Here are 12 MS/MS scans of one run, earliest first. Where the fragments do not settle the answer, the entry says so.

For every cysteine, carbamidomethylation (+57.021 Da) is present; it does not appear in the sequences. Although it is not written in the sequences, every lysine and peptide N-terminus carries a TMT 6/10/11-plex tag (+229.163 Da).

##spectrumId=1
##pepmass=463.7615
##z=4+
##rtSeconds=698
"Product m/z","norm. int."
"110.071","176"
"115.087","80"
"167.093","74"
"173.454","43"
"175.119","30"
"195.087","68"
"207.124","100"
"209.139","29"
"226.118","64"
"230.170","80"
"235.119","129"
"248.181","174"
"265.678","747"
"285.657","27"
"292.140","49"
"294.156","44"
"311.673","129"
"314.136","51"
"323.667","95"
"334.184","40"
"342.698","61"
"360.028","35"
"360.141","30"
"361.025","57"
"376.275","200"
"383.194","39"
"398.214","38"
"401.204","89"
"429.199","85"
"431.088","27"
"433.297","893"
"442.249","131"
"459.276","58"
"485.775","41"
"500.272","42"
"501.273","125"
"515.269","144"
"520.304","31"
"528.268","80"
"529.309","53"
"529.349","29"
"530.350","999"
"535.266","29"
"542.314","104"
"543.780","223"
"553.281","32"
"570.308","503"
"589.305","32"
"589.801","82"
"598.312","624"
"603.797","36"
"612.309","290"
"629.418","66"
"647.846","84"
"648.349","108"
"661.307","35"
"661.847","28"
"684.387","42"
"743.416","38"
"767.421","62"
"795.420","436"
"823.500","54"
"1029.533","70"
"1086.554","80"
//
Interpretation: none found

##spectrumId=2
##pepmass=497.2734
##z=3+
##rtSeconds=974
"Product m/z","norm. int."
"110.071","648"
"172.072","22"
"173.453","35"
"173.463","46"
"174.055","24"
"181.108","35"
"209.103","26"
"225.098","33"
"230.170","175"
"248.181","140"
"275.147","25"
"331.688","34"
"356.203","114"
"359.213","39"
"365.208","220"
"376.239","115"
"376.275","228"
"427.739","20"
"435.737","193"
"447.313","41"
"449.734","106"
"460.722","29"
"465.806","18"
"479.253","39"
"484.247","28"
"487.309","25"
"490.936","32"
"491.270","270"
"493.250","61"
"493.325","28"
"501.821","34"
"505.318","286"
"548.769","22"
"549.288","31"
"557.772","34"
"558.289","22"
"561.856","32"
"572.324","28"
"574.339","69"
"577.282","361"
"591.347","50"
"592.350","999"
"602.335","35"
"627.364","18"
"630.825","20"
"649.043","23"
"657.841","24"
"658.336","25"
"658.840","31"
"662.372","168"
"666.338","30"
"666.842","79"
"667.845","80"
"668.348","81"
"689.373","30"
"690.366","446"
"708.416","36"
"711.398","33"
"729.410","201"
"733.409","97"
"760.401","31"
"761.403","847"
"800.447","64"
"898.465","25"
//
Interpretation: EW[+31.9898]IAHSEK
Assignment confidence: 0.90
Chemical formula: C61[13C]8H106N14[15N]2O20
Ions assigned: y3 = 592.35 | b4 = 761.40 | immonium H = 110.07 | b3 = 690.37 | b2 = 577.28 | y2 = 505.32 | parent-H2O^3 = 491.27 | y1 = 376.28 | y4^2 = 365.21 | y4 = 729.41 | tag ion = 230.17 | a3 = 662.37 | y4-H2O^2 = 356.20 | b5^2 = 449.73 | a4 = 733.41 | y3-H2O = 574.34 | y5 = 800.45 | b6^2 = 493.25 | b1 = 359.21 | internal-AH-CO = 181.11 | b7^2 = 557.77 | y4-H2O = 711.40 | internal-HS = 225.10 | a2 = 549.29 | b6-H2O^2 = 484.25 | internal-AH = 209.10 | y2-H2O = 487.31 | b5 = 898.47 | b7-H2O^2 = 548.77

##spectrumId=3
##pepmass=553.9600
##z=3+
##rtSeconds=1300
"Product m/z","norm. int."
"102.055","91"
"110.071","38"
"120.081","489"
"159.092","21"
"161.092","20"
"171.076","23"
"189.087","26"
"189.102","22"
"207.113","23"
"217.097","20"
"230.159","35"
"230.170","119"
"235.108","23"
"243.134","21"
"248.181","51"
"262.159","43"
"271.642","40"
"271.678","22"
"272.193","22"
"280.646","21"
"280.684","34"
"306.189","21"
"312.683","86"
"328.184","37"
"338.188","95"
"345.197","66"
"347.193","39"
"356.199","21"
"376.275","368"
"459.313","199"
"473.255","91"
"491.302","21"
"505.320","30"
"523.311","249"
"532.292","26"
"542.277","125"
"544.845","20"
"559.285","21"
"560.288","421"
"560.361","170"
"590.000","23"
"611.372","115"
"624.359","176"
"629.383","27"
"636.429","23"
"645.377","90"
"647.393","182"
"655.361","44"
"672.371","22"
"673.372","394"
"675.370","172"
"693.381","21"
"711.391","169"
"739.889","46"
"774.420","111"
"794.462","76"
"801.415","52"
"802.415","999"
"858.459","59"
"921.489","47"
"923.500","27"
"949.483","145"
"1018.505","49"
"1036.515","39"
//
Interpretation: N[+0.9840]QSLEFSTM[+15.9949]K
Assignment confidence: 0.99
Chemical formula: C66[13C]8H120N14[15N]2O24S
Ions assigned: b5 = 802.42 | immonium F = 120.08 | b3 = 560.29 | b4 = 673.37 | y1 = 376.28 | y2 = 523.31 | y2-CH4SO = 459.31 | y4-CH4SO = 647.39 | y3 = 624.36 | y3-CH4SO = 560.36 | y4 = 711.39 | b6 = 949.48 | b3-H2O = 542.28 | tag ion = 230.17 | a5 = 774.42 | immonium E = 102.06 | b2 = 473.26 | a4 = 645.38 | y3^2 = 312.68 | y5-CH4SO = 794.46 | b1 = 345.20 | y5 = 858.46 | b7-H2O = 1018.51 | a6 = 921.49 | b4-H2O = 655.36 | y2^2 = 262.16 | y4-H2O^2 = 347.19 | b7 = 1036.52 | y2-CH4SO^2 = 230.16 | y3-CH4SO^2 = 280.68 | y6-CH4SO = 923.50 | a3 = 532.29 | internal-ST = 189.09 | internal-FS = 235.11 | internal-FS-CO = 207.11 | internal-ST-H2O = 171.08 | y4^2 = 356.20 | y4-H2O = 693.38 | internal-LE = 243.13 | internal-ST-CO = 161.09 | internal-FS-H2O = 217.10

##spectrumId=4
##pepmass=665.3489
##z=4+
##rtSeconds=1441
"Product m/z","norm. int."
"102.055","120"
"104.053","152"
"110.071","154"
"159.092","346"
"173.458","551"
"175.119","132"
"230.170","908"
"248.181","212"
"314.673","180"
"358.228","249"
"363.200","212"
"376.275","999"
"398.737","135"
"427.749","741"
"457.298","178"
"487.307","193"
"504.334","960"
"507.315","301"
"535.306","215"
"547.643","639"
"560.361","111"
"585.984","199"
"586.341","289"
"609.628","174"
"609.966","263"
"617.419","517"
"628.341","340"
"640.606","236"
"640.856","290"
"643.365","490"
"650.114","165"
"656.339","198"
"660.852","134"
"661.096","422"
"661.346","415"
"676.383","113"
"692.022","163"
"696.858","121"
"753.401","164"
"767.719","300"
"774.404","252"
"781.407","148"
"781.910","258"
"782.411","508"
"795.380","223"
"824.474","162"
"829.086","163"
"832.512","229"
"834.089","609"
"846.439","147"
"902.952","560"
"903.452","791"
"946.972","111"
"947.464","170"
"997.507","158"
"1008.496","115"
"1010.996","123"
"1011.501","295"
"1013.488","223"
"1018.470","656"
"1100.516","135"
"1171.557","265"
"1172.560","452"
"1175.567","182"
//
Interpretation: QVEGMEDWKQDSQLQK with a sodium ion in place of a proton (+21.982 Da) (unlocalised)
Assignment confidence: 0.90
Ions assigned: y1 = 376.28 | y2 = 504.33 | tag ion = 230.17 | b6 = 903.45 | b7 = 1018.47 | y9^3 = 547.64 | y3 = 617.42 | b4 = 643.37 | parent-NH3^4 = 661.10 | parent-NH3^4+i = 661.35 | immonium W = 159.09 | y15^3 = 767.72 | b3 = 586.34 | b9^2+i = 781.91 | b5 = 774.40 | b1 = 358.23 | y5 = 832.51 | y10^3 = 585.98 | y2-NH3 = 487.31 | b2 = 457.30 | immonium M = 104.05 | b9^2 = 781.41 | parent-H2O^4 = 660.85 | immonium E = 102.06

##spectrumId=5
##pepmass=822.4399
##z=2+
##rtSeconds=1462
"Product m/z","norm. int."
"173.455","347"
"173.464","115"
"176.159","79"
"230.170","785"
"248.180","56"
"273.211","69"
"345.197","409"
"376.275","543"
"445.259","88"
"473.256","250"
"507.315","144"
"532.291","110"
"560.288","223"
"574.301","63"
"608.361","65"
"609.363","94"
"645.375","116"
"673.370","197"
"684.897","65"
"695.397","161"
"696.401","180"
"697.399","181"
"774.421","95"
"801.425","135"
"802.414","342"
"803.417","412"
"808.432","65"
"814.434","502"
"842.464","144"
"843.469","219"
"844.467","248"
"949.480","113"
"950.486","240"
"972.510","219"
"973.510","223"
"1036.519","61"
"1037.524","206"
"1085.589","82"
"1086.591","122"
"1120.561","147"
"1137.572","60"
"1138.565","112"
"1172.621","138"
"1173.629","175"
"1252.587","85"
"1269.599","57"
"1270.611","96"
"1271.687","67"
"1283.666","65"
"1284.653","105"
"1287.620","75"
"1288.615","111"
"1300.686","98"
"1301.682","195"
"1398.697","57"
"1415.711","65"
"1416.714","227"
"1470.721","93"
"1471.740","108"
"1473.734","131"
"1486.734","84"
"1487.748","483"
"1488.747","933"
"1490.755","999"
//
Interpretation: N[+0.9840]QSLEFSTMK
Assignment confidence: 0.99
Chemical formula: C66[13C]8H120N14[15N]2O23S
Ions assigned: tag ion = 230.17 | y1 = 376.28 | b1 = 345.20 | b5 = 802.41 | b2 = 473.26 | b3 = 560.29 | b4 = 673.37 | y4 = 695.40 | y2 = 507.32 | y5 = 842.46 | a4 = 645.38 | b6 = 949.48 | a3 = 532.29 | a5 = 774.42 | a2 = 445.26 | y3 = 608.36 | b7 = 1036.52 | b8 = 1137.57

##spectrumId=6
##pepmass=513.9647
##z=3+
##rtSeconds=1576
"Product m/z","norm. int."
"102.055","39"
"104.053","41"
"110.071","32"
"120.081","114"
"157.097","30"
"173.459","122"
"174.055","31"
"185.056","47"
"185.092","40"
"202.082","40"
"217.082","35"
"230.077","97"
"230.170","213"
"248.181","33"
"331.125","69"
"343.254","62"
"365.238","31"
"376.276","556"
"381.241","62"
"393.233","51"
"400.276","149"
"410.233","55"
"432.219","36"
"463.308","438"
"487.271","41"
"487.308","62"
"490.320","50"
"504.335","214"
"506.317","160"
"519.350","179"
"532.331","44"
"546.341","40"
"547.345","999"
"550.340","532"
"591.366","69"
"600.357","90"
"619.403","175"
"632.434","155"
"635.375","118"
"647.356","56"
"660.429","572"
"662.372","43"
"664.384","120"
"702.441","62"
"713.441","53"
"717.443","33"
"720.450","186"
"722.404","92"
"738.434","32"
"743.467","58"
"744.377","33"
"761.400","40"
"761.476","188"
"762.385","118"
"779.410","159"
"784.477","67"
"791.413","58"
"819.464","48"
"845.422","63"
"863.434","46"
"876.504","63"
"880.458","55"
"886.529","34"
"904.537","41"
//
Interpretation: LGFITN[+0.9840]NSSK
Assignment confidence: 0.98
Chemical formula: C63[13C]8H116N14[15N]2O21
Ions assigned: b3 = 547.35 | b4 = 660.43 | y1 = 376.28 | y3 = 550.34 | y2 = 463.31 | tag ion = 230.17 | b5 = 761.48 | a3 = 519.35 | y5 = 779.41 | a4 = 632.43 | b2 = 400.28 | y4 = 664.38 | y5-NH3 = 762.39 | immonium F = 120.08 | internal-N[+0.9840]N = 230.08 | internal-TN[+0.9840]N = 331.13 | b6 = 876.50 | b1 = 343.25 | b5-H2O = 743.47 | y4-NH3 = 647.36 | y6 = 880.46 | y6-NH3 = 863.43 | y3-H2O = 532.33 | internal-NS = 202.08 | y5-H2O = 761.40 | y6-NH3^2 = 432.22 | internal-TN[+0.9840] = 217.08

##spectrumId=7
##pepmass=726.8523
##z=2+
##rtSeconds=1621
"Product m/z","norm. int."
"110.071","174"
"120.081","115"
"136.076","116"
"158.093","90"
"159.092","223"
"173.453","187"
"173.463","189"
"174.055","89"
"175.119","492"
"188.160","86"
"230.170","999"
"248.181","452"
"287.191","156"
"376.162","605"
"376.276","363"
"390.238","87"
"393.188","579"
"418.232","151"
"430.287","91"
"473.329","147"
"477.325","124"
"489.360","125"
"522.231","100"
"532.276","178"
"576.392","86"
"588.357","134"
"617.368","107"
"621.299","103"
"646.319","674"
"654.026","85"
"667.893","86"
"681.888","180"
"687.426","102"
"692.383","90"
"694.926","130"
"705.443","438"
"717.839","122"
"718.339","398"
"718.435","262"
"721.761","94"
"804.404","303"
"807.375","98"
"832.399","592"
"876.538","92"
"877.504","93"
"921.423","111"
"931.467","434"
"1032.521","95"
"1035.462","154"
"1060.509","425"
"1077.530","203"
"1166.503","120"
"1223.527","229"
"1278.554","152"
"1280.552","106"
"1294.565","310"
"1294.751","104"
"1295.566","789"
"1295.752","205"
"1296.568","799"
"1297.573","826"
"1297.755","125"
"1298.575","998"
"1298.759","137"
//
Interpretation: GMNNWVEW[+31.9898]R
Assignment confidence: 0.90
Chemical formula: C61[13C]4H94N17[15N]O18S
Ions assigned: tag ion = 230.17 | b4 = 646.32 | y2-NH3 = 376.16 | b5 = 832.40 | y2 = 393.19 | y1 = 175.12 | b6 = 931.47 | b7 = 1060.51 | parent-NH3^2 = 718.34 | a5 = 804.40 | immonium W = 159.09 | b3 = 532.28 | b1 = 287.19 | y7 = 1035.46 | b2 = 418.23 | parent-H2O^2 = 717.84 | y8 = 1166.50 | y6 = 921.42 | y4 = 621.30 | y3 = 522.23 | y5 = 807.38 | a7 = 1032.52 | y1-NH3 = 158.09 | a2 = 390.24

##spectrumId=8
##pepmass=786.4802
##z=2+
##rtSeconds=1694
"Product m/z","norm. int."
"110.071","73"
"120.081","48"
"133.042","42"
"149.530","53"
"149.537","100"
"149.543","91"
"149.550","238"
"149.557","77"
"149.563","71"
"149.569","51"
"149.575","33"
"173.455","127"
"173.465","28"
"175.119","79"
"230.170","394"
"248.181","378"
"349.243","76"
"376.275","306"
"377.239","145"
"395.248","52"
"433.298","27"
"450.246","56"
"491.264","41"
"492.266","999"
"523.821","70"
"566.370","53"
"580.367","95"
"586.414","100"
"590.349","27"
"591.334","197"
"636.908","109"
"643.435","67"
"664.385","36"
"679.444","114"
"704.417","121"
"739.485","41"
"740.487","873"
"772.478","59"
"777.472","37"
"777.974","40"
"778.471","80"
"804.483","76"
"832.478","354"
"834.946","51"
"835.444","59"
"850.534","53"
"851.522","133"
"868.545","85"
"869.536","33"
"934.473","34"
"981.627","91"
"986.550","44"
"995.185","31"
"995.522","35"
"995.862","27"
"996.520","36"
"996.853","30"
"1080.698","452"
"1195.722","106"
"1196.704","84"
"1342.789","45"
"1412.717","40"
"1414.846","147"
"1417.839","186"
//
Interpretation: FN[+0.9840]VIQPGPIK
Assignment confidence: 0.99
Chemical formula: C69[13C]8H124N14[15N]2O18
Ions assigned: b2 = 492.27 | y5 = 740.49 | y8 = 1080.70 | tag ion = 230.17 | b5 = 832.48 | y1 = 376.28 | b3 = 591.33 | b1 = 377.24 | y6-NH3 = 851.52 | b4 = 704.42 | y9 = 1195.72 | y3 = 586.41 | y7 = 981.63 | y6 = 868.55 | a5 = 804.48 | a1 = 349.24 | y4 = 643.44 | immonium F = 120.08 | b7 = 986.55 | parent-NH3^2 = 777.97 | parent-H2O^2 = 777.47

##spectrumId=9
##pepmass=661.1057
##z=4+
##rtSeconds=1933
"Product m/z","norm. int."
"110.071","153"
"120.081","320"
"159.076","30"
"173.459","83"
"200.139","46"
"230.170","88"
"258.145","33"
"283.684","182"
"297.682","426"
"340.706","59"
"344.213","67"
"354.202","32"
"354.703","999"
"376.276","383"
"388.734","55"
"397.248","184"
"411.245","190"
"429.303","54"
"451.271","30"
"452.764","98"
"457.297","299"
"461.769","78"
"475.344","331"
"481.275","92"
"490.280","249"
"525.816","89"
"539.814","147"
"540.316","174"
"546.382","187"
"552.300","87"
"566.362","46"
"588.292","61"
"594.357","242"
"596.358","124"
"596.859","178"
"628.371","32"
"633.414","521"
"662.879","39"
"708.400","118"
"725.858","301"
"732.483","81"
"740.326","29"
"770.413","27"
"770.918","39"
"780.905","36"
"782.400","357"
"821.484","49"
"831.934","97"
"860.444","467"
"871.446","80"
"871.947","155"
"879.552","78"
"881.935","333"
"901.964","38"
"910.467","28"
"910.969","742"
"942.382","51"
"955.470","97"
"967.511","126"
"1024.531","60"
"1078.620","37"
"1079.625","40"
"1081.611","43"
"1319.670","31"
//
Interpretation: NLHNITGVLMTDSDFVSAVK with a sodium ion in place of a proton (+21.982 Da) (unlocalised)
Assignment confidence: 0.90
Ions assigned: b4^2 = 354.70 | y15^2 = 910.97 | y4 = 633.41 | y14^2 = 860.44 | b3^2 = 297.68 | y1 = 376.28 | y12^2 = 782.40 | b14^2 = 881.94 | y2 = 475.34 | immonium F = 120.08 | y11^2 = 725.86 | b2 = 457.30 | b7^2 = 490.28 | b3 = 594.36 | b5^2 = 411.25 | y3 = 546.38 | b9^2+i = 596.86 | b8^2+i = 540.32 | immonium H = 110.07 | b8^2 = 539.81 | y16^2 = 967.51 | b9^2 = 596.36 | b4 = 708.40 | b6-H2O^2 = 452.76 | y13^2 = 831.93 | b15^2 = 955.47 | b7-H2O^2 = 481.28 | tag ion = 230.17 | y5 = 732.48 | y6 = 879.55 | b6^2 = 461.77 | b1 = 344.21 | y17^2 = 1024.53 | a2 = 429.30 | b5 = 821.48 | a3 = 566.36 | y8 = 1081.61 | b8+i = 1079.63 | y15-H2O^2 = 901.96 | b8 = 1078.62 | b12^2 = 780.91 | internal-TGV = 258.15 | y10 = 1319.67 | internal-TG = 159.08

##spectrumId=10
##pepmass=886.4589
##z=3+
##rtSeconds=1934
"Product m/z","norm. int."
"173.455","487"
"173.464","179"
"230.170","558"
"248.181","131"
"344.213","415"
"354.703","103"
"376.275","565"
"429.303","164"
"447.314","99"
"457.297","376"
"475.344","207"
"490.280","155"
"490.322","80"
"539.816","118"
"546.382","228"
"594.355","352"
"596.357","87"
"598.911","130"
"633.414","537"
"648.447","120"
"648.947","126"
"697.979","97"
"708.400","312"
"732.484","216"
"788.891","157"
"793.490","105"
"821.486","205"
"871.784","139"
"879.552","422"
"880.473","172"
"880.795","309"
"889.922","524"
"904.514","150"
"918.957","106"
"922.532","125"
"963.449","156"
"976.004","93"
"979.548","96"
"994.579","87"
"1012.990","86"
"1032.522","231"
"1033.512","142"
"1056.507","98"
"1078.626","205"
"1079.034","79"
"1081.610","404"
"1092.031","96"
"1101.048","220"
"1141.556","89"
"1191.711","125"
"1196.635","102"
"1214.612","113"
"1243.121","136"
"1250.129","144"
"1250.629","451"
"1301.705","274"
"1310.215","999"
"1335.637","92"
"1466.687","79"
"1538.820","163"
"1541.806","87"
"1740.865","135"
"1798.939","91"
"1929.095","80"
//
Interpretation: no peptide assigned

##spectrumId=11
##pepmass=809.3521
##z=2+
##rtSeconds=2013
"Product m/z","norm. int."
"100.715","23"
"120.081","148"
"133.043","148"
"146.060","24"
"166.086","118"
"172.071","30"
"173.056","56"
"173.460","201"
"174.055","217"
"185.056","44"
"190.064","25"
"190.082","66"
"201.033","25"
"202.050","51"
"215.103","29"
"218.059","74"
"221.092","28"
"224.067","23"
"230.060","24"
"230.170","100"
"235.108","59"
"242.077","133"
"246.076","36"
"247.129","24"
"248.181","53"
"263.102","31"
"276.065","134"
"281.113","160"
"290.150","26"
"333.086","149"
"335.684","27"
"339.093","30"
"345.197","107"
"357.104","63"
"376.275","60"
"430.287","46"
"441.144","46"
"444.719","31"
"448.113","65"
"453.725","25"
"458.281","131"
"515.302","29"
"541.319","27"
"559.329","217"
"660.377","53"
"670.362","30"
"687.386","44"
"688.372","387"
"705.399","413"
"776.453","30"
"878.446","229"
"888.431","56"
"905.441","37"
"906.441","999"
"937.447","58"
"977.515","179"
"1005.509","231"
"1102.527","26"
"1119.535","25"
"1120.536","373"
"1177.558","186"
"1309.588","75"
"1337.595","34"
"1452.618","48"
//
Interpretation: DLTEW[+31.9898]VDGCDF
Assignment confidence: 0.90
Chemical formula: C67[13C]4H101N14[15N]O26S
Ions assigned: b5 = 906.44 | b4 = 688.37 | b7 = 1120.54 | b6 = 1005.51 | a5 = 878.45 | b3 = 559.33 | b8 = 1177.56 | a6 = 977.52 | y2 = 281.11 | internal-DGC = 333.09 | immonium C(cam) = 133.04 | immonium F = 120.08 | internal-CD = 276.07 | b2 = 458.28 | y1 = 166.09 | b1 = 345.20 | tag ion = 230.17 | a9 = 1309.59 | internal-GC = 218.06 | internal-DGCD = 448.11 | b5-H2O = 888.43 | internal-DG = 173.06 | a4 = 660.38 | b10 = 1452.62 | y3 = 441.14 | a2 = 430.29 | b9 = 1337.60 | y2-H2O = 263.10 | b4-H2O = 670.36 | internal-VD = 215.10 | b3-H2O = 541.32 | b7-H2O = 1102.53 | internal-GC-CO = 190.06

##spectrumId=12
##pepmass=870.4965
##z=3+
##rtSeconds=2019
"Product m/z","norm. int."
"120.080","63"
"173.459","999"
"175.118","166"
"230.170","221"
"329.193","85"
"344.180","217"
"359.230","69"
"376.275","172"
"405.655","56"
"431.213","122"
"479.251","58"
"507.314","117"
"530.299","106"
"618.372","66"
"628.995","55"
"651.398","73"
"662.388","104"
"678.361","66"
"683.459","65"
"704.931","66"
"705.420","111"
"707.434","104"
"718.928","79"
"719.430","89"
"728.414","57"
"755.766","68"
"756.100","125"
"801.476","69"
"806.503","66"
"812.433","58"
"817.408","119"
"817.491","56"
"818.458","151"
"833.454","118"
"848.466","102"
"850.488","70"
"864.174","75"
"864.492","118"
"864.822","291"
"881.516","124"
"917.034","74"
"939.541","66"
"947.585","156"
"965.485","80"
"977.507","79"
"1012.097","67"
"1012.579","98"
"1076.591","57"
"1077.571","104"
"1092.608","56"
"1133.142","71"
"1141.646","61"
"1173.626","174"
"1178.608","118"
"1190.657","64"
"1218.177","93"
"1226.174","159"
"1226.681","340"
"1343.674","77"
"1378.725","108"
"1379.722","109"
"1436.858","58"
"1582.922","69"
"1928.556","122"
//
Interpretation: not identified

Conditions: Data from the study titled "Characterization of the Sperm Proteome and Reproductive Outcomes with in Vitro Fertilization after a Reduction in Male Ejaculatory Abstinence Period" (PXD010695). Biological source: Homo sapiens. Sample details: material: sperm from semen; clinical group: normal. The enzyme used for digestion was trypsin. Recorded with HCD fragmentation (instrument: Orbitrap Fusion).